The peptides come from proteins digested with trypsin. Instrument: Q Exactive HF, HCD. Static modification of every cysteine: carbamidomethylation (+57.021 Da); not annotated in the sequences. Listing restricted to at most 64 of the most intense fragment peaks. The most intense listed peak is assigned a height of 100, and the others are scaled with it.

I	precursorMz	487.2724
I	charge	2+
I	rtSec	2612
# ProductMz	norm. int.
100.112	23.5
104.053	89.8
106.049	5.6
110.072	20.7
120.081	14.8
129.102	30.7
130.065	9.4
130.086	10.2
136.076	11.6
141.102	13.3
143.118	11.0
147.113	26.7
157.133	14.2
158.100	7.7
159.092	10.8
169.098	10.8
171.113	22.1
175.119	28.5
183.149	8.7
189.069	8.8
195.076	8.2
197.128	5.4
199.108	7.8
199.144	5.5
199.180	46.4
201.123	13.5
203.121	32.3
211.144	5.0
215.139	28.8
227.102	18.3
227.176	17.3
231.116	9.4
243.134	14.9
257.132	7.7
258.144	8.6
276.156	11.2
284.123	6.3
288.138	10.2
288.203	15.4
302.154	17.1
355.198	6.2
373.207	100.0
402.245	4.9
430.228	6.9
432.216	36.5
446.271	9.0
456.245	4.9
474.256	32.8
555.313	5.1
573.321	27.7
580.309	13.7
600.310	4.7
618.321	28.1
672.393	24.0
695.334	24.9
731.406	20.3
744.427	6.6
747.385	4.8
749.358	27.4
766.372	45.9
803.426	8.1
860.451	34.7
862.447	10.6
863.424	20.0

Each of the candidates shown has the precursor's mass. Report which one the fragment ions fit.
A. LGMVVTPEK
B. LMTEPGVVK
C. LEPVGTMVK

Option: A; peptide: LGMVVTPEK. Count the b and y ions that match: 10 for A, 2 for B and 4 for C.

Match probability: 0.99
Assignments:
373.207,y3
104.053,immonium M
860.451,y8
474.256,y4
129.102,y1-H2O
573.321,y5
147.113,y1
672.393,y6
171.113,b2
302.154,b3
276.156,y2
143.118,a2
288.138,internal GMV
130.086,y1-NH3
258.144,y2-H2O
803.426,y7
355.198,y3-H2O
555.313,y5-H2O
456.245,y4-H2O